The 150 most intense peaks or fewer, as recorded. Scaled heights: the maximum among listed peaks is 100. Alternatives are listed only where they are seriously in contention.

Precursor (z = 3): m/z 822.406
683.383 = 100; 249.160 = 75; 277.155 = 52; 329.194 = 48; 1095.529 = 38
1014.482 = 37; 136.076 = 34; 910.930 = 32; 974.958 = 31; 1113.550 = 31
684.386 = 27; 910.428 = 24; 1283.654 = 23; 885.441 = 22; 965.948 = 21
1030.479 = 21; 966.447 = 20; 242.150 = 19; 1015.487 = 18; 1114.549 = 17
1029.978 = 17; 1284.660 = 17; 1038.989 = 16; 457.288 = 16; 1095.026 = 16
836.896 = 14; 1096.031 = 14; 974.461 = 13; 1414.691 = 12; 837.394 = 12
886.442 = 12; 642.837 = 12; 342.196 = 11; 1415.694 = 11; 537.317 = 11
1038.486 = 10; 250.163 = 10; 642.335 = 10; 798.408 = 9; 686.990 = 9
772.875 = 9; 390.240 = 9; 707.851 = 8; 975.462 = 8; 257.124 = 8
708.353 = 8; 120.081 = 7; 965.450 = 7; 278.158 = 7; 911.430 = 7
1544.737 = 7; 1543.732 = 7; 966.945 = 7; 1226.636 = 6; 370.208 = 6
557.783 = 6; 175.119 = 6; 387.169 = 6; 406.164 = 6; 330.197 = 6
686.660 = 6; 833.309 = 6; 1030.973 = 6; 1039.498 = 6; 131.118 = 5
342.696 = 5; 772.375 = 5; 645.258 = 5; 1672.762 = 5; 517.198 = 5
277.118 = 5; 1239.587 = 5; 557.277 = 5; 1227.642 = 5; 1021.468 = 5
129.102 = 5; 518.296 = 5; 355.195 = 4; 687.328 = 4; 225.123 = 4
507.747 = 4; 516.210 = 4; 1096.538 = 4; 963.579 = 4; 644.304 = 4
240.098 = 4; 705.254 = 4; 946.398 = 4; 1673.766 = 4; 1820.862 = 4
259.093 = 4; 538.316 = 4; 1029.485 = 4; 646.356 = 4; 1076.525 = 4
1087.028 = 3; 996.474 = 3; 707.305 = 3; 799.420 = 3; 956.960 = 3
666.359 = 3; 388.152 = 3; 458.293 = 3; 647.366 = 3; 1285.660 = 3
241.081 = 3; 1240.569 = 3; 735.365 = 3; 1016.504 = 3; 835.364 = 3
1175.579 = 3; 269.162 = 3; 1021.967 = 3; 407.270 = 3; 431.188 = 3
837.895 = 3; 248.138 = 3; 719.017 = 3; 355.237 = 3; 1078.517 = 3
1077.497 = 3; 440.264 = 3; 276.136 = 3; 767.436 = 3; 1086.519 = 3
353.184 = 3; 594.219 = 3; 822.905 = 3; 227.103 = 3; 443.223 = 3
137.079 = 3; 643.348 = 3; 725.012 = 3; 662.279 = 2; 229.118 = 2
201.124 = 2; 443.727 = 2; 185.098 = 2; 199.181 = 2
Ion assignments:
| m/z | ion |
|---|---|
| 175.119 | y1 |
| 329.194 | y3 |
| 457.288 | y4 |
| 683.383 | y6 |
| 342.196 | y6++ |
| 798.408 | y7 |
| 885.441 | y8 |
| 443.223 | y8++ |
| 1014.482 | y9 |
| 507.747 | y9++ |
| 1113.550 | y10 |
| 557.277 | y10++ |
| 1226.636 | y11 |
| 1283.654 | y12 |
| 642.335 | y12++ |
| 1414.691 | y13 |
| 707.851 | y13++ |
| 1543.732 | y14 |
| 772.375 | y14++ |
| 1672.762 | y15 |
| 836.896 | y15++ |
| 910.428 | y16++ |
| 974.461 | y17++ |
| 1038.486 | y18++ |
| 1095.026 | y19++ |
| 277.155 | b2 |
| 390.240 | b3 |
| 518.296 | b4 |
| 646.356 | b5 |
| 440.264 | y4-NH3 |
| 666.359 | y6-NH3 |
| 996.474 | y9-H2O |
| 1095.529 | y10-H2O |
| 965.450 | y17-H2O++ |
| 965.948 | y17-NH3++ |
| 1029.485 | y18-H2O++ |
| 1029.978 | y18-NH3++ |
| 1086.519 | y19-NH3++ |
| 249.160 | a2 |
| 201.124 | int VE-CO |
| 227.103 | int PE |
| 229.118 | int VE |
| 241.081 | int EE-H2O |
| 242.150 | int LQ |
| 248.138 | int QF-CO |
| 257.124 | int QQ |
| 259.093 | int EE |
| 276.136 | int QF |
| 277.118 | int FE |
| 355.195 | int PEK |
| 370.208 | int LQQ |
| 120.081 | F immonium |
| 136.076 | Y immonium |
| 137.079 | Y immonium isotope |
| 250.163 | a2 isotope |
| 278.158 | b2 isotope |
| 330.197 | y3 isotope |
| 342.696 | y6++ isotope |
| 443.727 | y8++ isotope |
| 458.293 | y4 isotope |
| 557.783 | y10++ isotope |
| 642.837 | y12++ isotope |
| 684.386 | y6 isotope |
| 708.353 | y13++ isotope |
| 772.875 | y14++ isotope |
| 837.394 | y15++ isotope |
| 837.895 | y15++ 2nd isotope |
| 886.442 | y8 isotope |
| 910.930 | y16++ isotope |
| 911.430 | y16++ 2nd isotope |
| 966.447 | y17-NH3++ isotope |
| 966.945 | y17-NH3++ 2nd isotope |
| 1015.487 | y9 isotope |
| 1030.479 | y18-NH3++ isotope |
| 1030.973 | y18-NH3++ 2nd isotope |
| 1038.989 | y18++ isotope |
| 1039.498 | y18++ 2nd isotope |
| 1087.028 | y19-NH3++ isotope |
| 1096.538 | y10-H2O isotope |
| 1114.549 | y10 isotope |
| 1227.642 | y11 isotope |
| 1284.660 | y12 isotope |
| 1285.660 | y12 2nd isotope |
| 1415.694 | y13 isotope |
| 1544.737 | y14 isotope |
| 1673.766 | y15 isotope |
Sequence: YILQQFEEMGLVESDPEKPGR, 99%
Mods: none
Elemental formula: C109H169N27O36S
Share of listed intensity explained: 82%
Backbone bonds with an ion: 17 of 20
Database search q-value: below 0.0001
Protein's organism: Toxoplasma gondii
Precursor neutral mass: 2464.196 Da
Order not shown by the fragments: Y1-I2, P16-E17, P19-G20

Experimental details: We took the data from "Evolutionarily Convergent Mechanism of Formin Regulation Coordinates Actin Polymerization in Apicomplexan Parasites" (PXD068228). Sample organism: Toxoplasma gondii ME49. Sample details: strain: ME49; extract: in-gel tryptic digest. Digest: trypsin. Data acquired on Orbitrap Eclipse.